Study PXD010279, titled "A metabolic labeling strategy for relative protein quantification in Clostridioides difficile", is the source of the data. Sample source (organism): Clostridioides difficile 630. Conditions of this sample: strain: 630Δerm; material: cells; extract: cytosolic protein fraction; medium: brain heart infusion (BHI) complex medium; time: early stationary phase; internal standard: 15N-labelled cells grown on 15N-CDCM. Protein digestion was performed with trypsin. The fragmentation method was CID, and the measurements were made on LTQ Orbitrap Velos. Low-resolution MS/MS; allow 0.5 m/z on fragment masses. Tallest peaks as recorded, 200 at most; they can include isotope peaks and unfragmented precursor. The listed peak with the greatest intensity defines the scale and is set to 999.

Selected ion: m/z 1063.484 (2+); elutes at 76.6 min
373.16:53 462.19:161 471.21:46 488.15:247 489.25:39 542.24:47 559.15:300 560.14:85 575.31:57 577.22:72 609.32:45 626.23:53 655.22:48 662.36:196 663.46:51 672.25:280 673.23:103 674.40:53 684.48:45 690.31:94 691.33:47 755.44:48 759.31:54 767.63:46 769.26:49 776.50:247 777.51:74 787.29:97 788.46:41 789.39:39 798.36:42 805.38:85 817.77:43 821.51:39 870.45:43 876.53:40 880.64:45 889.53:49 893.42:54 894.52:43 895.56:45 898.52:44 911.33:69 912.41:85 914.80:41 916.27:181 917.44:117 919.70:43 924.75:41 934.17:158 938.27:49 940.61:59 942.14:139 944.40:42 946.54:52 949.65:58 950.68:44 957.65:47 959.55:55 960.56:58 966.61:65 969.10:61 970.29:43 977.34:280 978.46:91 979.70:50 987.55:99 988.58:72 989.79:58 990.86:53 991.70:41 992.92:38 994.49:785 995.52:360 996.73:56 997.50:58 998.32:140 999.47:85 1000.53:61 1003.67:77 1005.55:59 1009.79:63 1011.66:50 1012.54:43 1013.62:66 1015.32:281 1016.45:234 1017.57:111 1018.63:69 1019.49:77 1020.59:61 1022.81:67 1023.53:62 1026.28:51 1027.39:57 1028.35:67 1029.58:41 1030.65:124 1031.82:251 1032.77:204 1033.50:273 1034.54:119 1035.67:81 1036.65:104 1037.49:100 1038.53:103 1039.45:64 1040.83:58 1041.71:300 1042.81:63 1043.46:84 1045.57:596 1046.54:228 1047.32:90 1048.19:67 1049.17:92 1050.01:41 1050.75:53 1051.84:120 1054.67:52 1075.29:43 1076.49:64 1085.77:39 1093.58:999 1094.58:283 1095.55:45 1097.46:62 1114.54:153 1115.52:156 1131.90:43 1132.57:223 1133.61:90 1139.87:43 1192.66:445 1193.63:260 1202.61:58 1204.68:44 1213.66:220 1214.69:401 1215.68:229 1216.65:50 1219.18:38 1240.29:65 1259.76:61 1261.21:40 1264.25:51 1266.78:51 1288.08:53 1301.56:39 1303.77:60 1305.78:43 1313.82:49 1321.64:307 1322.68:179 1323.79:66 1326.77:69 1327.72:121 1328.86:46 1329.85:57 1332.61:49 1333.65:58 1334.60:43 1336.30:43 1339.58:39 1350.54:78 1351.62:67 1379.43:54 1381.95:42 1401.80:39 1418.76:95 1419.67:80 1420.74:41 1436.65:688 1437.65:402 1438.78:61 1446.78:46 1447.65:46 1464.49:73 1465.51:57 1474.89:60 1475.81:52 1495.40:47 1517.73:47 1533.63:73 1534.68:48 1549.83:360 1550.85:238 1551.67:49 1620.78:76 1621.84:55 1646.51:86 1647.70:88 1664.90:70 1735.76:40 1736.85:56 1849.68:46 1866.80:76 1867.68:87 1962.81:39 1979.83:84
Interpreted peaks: y(4) 462.19 | y(5) +I 575.31 | y(6) +S 662.36 | y(7) +N 776.50 | y(8) +W(diox) 994.49 | y(9) +V 1093.58 | y(10) +V 1192.66 | y(11) +E 1321.64 | y(12) +D 1436.65 | y(13) +L 1549.83 | y(14) +A 1620.78 | y(16)^2 +M(ox)D 942.14 | b(5) 577.22 | b(6) +L 690.31 | b(7) +D 805.38 | b(9) +EV 1033.50 | b(10) +V 1132.57 | b(11) +W(diox) 1350.54 | b(13) +NS 1551.67 | b(16) +ISD 1866.80 | b(17) +L 1979.83 | y(11)-H2O 1303.77 | y(12)-H2O 1418.76 | b(3)-H2O 373.16 | b(4)-H2O 488.15 | b(5)-H2O 559.15 | b(6)-H2O 672.25 | b(7)-H2O 787.29 | b(8)-H2O 916.27 | b(10)-H2O 1114.54 | b(10)-NH3 1115.52 | b(11)-H2O 1332.61 | b(11)-NH3 1333.65 | b(13)-H2O 1533.63 | b(17)-NH3 1962.81 | y(6) iso1 663.46 | b(6) iso1 691.33 | y(7) iso1 777.51 | y(8) iso1 995.52 | b(9) iso1 1034.54 | y(9) iso1 1094.58 | b(10) iso1 1133.61 | y(10) iso1 1193.63 | y(11) iso1 1322.68 | b(11)-NH3 iso1 1334.60 | b(11) iso1 1351.62 | y(12) iso1 1437.65 | y(13) iso1 1550.85 | y(14) iso1 1621.84 | b(16) iso1 1867.68
Best match: ENM(ox)DALDEVVW(diox)NSISDLK [0.90]
Mods: oxidation on M3 and dioxidation on W11
Formula: C89H140N22O36S
Matched intensity: 46%
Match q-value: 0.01
Protein match: glutamine synthetase (glnA, Q18BL0)
Taxon: Clostridioides difficile